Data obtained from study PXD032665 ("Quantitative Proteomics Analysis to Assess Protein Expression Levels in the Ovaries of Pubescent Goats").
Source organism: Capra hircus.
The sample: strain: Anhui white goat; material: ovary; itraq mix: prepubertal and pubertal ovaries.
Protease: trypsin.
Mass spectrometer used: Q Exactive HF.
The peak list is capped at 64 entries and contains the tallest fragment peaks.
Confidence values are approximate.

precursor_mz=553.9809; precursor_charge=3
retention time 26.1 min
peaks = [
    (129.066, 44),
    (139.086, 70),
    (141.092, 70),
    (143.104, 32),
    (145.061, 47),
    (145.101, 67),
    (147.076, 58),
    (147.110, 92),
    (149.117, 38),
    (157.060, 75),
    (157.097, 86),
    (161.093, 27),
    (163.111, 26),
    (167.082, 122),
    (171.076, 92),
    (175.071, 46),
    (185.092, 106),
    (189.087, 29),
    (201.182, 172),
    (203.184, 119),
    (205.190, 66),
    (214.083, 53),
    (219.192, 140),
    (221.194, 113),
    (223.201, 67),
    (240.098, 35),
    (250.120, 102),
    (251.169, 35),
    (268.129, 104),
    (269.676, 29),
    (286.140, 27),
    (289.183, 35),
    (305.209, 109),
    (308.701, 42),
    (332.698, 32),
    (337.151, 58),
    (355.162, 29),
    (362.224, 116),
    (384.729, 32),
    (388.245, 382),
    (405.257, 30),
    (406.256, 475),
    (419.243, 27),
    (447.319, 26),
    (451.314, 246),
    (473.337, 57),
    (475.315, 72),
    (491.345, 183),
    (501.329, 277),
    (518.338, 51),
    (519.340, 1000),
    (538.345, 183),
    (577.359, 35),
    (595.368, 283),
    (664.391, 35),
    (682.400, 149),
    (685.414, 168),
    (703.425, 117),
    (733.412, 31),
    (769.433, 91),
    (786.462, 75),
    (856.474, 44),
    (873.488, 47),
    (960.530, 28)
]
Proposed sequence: (itraq8)-TLPSTSSSGSK(itraq8) (confident, 99%)
PTMs: an iTRAQ 8-plex tag on the N-terminus and an iTRAQ 8-plex tag on K11 | Formula: C56[13C]14H122N18[15N]2O25 | Monoisotopic mass: 1658.9300 Da | Mass error: -5.5 ppm | Backbone bonds with an ion: 8 of 10 | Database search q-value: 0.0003 | Order taken from the database: P3-S4, T5-S6
Peak labels: y1 at 451.314; y2 at 538.345; y2++ at 269.676; y3 at 595.368; y4 at 682.400; y5 at 769.433; b1 at 406.256; b2 at 519.340; b4 at 703.425; y3-H2O at 577.359; y3-H2O++ at 289.183; y4-H2O at 664.391; y4-H2O++ at 332.698; b2-H2O at 501.329; b4-H2O at 685.414; b5-H2O at 786.462; b6-H2O at 873.488; b7-H2O at 960.530; a2 at 491.345; internal-SG at 145.061; internal-SS-CO at 147.076; internal-SS-H2O at 157.060; internal-PS-CO at 157.097; internal-ST-CO at 161.093; internal-PS-H2O at 167.082; internal-ST-H2O at 171.076; internal-SS at 175.071; internal-PS at 185.092; internal-ST at 189.087; internal-PST-H2O at 268.129; internal-PST at 286.140; intact tag at 305.209